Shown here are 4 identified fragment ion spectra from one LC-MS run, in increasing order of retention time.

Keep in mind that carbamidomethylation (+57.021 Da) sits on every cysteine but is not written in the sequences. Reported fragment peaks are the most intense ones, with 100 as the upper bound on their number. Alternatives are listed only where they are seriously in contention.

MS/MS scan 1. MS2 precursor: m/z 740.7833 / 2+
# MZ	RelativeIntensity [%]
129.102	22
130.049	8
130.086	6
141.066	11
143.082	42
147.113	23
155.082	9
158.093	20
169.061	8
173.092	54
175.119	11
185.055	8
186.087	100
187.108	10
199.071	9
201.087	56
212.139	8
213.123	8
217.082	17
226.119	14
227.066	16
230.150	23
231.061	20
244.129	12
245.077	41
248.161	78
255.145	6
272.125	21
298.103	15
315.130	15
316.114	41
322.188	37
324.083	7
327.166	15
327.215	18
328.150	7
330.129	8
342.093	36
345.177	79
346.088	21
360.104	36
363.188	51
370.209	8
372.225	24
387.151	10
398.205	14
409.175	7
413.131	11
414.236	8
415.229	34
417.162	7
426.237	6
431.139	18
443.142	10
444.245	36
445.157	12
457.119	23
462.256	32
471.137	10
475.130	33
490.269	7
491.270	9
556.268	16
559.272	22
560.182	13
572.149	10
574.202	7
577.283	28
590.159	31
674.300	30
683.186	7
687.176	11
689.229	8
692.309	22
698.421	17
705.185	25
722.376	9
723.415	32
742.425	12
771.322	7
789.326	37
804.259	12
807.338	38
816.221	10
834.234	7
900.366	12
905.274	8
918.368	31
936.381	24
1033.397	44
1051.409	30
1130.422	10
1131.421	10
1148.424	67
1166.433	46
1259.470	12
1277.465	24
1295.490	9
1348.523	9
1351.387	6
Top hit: [+43.0058]-AAEDDEDDDVDTK
ID confidence: 0.99
Assignments: y1 = 147.113, y2 = 248.161, y3 = 363.188, y4 = 462.256, y5 = 577.283, y6 = 692.309, y7 = 807.338, y8 = 936.381, y9 = 1051.409, y10 = 1166.433, b2 = 186.087, b3 = 315.130, y1-H2O = 129.102, y1-NH3 = 130.086, y2-H2O = 230.150, y3-H2O = 345.177, y4-H2O = 444.245, y5-H2O = 559.272, y6-H2O = 674.300, y7-H2O = 789.326, y8-H2O = 918.368, y9-H2O = 1033.397, y10-H2O = 1148.424, y11-H2O = 1277.465, a2 = 158.093, internal AE-CO = 173.092, internal DT-H2O = 199.071, internal AE = 201.087, internal DT = 217.082, internal ED-H2O = 227.066, internal DD = 231.061, internal ED = 245.077, internal AED-H2O = 298.103, internal AED = 316.114, internal DDV = 330.129, internal EDD-H2O = 342.093, internal DDD = 346.088, internal EDD = 360.104, internal AEDD = 431.139, internal DDDV = 445.157, internal DDED = 475.130

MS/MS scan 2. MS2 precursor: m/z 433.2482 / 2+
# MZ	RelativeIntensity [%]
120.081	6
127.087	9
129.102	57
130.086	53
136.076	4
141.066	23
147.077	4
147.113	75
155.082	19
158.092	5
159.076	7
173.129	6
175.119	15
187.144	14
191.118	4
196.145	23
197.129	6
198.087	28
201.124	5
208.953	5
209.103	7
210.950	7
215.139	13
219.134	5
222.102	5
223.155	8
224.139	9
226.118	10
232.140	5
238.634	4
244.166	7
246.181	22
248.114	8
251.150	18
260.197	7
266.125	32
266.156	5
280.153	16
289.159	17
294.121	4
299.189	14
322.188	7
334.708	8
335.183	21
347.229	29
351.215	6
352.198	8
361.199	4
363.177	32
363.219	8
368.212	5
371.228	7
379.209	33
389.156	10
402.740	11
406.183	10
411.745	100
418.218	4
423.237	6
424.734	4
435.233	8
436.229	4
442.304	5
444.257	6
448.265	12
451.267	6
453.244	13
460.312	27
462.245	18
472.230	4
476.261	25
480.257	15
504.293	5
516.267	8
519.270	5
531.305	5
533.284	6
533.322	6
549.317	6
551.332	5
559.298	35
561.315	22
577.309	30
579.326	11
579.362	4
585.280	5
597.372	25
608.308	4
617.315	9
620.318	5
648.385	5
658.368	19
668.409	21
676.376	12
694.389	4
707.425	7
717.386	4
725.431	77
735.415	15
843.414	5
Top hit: [+43.0058]-PGAHLTVK
ID confidence: 0.99
Assignments: y1 = 147.113, y2 = 246.181, y3 = 347.229, y4 = 460.312, y5 = 597.372, y5(2+) = 299.189, y6 = 668.409, y6(2+) = 334.708, y7 = 725.431, y7(2+) = 363.219, b1 = 141.066, b2 = 198.087, b4 = 406.183, b5 = 519.270, b6 = 620.318, y1-H2O = 129.102, y1-NH3 = 130.086, y4-H2O = 442.304, y5-H2O = 579.362, y7-H2O = 707.425, precursor-NH3(2+) = 424.734, internal GAH = 266.125, internal AHL = 322.188, internal HLT = 352.198, internal GAHL = 379.209, internal AHLT = 423.237, internal HLTV = 451.267

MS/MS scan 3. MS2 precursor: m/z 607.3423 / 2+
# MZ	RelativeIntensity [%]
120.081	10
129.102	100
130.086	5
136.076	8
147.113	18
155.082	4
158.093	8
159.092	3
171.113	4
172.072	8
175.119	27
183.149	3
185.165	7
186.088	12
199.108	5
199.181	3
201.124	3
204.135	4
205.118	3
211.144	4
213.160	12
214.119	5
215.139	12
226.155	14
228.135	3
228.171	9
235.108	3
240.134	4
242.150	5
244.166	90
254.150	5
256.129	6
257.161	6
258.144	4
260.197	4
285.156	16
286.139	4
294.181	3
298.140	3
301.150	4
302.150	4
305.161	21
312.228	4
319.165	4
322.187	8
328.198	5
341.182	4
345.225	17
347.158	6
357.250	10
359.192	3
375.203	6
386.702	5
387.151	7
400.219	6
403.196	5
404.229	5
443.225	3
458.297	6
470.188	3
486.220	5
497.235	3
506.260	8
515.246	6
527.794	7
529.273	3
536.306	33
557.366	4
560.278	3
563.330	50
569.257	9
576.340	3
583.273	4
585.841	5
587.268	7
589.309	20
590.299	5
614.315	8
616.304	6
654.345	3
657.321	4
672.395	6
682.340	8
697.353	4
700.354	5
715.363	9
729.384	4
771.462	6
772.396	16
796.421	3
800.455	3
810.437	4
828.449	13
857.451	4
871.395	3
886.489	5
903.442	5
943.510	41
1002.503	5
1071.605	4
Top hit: [+43.0058]-VKGDVDVTLPK
ID confidence: 0.99
Assignments: y1 = 147.113, y2 = 244.166, y3 = 357.250, y4 = 458.297, y5 = 557.366, y6 = 672.395, y7 = 771.462, y8 = 886.489, y9 = 943.510, y10 = 1071.605, y10(2+) = 536.306, b3 = 328.198, b4 = 443.225, b6 = 657.321, y1-H2O = 129.102, y1-NH3 = 130.086, y2-H2O = 226.155, y10-NH3(2+) = 527.794, b2-NH3 = 254.150, internal KGD = 301.150, internal GDVD = 387.151, internal KGDV = 400.219

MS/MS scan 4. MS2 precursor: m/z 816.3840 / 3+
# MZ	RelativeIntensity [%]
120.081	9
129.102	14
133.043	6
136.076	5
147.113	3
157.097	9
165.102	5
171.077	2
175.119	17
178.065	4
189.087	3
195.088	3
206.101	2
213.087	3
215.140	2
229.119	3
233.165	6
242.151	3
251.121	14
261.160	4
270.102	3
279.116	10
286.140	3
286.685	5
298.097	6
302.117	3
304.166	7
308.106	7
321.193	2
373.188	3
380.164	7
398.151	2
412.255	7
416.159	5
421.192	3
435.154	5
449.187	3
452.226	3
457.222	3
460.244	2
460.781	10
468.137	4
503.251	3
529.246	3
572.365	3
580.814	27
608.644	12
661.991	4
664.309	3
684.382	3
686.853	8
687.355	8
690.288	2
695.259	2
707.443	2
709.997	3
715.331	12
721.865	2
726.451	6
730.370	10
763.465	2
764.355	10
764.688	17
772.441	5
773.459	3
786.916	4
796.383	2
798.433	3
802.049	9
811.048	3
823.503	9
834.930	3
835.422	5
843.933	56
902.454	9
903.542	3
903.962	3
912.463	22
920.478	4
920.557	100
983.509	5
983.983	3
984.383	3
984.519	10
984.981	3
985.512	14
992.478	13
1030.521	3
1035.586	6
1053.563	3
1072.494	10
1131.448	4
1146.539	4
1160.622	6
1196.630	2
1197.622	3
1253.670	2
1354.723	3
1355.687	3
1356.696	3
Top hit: [+43.0058]-IFCCHGGLSPDLQSMEQIRR
ID confidence: 0.99
Assignments: y1 = 175.119, y4 = 572.365, y4(2+) = 286.685, y7(2+) = 460.244, y9 = 1160.622, y9(2+) = 580.814, y11(2+) = 686.853, y12(2+) = 730.370, y13(2+) = 786.916, y15(2+) = 843.933, y16(2+) = 912.463, y17(2+) = 992.478, y17(3+) = 661.991, y18(2+) = 1072.494, y18(3+) = 715.331, y19(3+) = 764.355, b1 = 157.097, b2 = 304.166, y5-NH3 = 684.382, y7-NH3 = 902.454, y15-H2O(2+) = 834.930, y15-NH3(2+) = 835.422, a1 = 129.102, internal FCC = 468.137, immonium F = 120.081, immonium C(cam) = 133.043, y11(2+) 13C = 687.355, y19(3+) 13C = 764.688

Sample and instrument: Sampled organism(s): Homo sapiens. Experimental condition: clinical group: histologically normal; time: adult; material: monocytes; extract: basic reversed-phase peptide fractionation; method: basic reversed-phase fractionation, LTQ Orbitrap Elite; fraction: 19. The digestion used trypsin. Fragmented by HCD.